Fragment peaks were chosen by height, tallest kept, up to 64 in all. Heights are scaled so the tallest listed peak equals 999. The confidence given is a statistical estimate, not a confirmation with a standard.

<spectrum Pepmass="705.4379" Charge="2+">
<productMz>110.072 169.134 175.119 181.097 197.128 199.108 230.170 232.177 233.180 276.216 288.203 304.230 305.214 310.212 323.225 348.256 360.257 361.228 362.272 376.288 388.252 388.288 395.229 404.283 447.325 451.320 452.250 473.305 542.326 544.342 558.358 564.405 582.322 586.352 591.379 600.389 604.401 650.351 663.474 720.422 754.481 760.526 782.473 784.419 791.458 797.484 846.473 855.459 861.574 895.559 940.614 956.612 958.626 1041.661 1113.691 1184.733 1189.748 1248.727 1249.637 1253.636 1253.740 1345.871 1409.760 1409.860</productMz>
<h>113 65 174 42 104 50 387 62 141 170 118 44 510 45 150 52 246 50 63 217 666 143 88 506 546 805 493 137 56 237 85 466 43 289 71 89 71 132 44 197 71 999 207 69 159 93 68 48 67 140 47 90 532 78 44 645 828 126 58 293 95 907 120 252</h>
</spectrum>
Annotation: 451.320 (y1 +K[+304.2071]), 564.405 (y2 +I), 663.474 (y3 +V), 760.526 (y4 +P), 861.574 (y5 +T), 958.626 (y6 +P), 452.250 (b1 +[+304.2071]-M[+15.9949]), 650.351 (b3 +PT), 846.473 (b5 +PV), 940.614 (y6-H2O), 586.352 (b3-CH4SO), 782.473 (b5-CH4SO), 895.559 (b6-CH4SO), 1409.860 (precursor), 310.212 (int. PVI), 395.229 (int. PTPV), 305.214 (whole tag)
Likeliest peptide: [+304.2071]-M[+15.9949]PTPVIK[+304.2071]
Match probability: 0.99
Chemical formula: C52[13C]14H114N10[15N]4O16S | Precursor error: +0.2 ppm | Source protein: Fumarate hydratase, mitochondrial (FH, P07954) | Protein positions: 88-94 | Neutral mass: 1408.861 Da | Order not fixed by the main ion series: none

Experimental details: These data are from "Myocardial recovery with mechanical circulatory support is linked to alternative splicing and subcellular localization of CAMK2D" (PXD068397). In terms of species, the sample is from Homo sapiens. Protease for the digest: trypsin. The mass spectrometer used for acquisition was Q Exactive HF-X. Fragment m/z values are singly charged equivalents where a charge could be assigned, and as recorded otherwise.